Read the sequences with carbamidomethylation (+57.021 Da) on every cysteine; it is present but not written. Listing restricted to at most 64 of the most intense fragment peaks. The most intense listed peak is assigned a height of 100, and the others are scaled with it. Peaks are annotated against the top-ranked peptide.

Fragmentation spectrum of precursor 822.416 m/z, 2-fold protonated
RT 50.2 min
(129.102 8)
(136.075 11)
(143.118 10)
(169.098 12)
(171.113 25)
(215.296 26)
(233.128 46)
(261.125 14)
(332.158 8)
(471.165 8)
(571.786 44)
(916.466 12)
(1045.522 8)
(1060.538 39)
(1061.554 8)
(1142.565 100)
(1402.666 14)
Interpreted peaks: [(916.466, "y8"), (1045.522, "y9 +E"), (1142.565, "y10 +P"), (571.786, "y10^2"), (1402.666, "y12 +PY"), (171.113, "b2 +AV"), (143.118, "a2"), (169.098, "int(AP)"), (233.128, "int(PY-CO)"), (261.125, "int(PY)"), (332.158, "int(APY)"), (136.075, "imm. Y")]
ID: AVAPYPEDEGLDLVR, probability 0.90
Modifications: none
Chemical formula: C73H114N18O25
Calculated mass: 1642.8203 Da
Bond coverage: 5 of 14
Neutral mass: 1642.817 Da
Order not fixed by the main ion series: A1-V2, P4-Y5, D8-R15

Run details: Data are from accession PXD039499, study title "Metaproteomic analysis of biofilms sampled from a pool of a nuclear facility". Biofilms were scraped from the walls of a nuclear facility storage pool at four locations. Each sample was analysed once by metaproteomics to identify taxa and compare the functions of the two main genera. Bead-beating extraction, short SDS-PAGE band, reduction and alkylation, trypsin digestion; nanoLC on C18, 60 min gradient, Q Exactive HF data-dependent top20. The sample: organism: biofilm bacterial community (Sphingomonas, Caulobacter, Acidovorax); material: biofilm scraped from pool wall; setting: storage pool for radioactive materials in a nuclear facility. enzyme=trypsin. What were the spectra measured on? Q Exactive HF.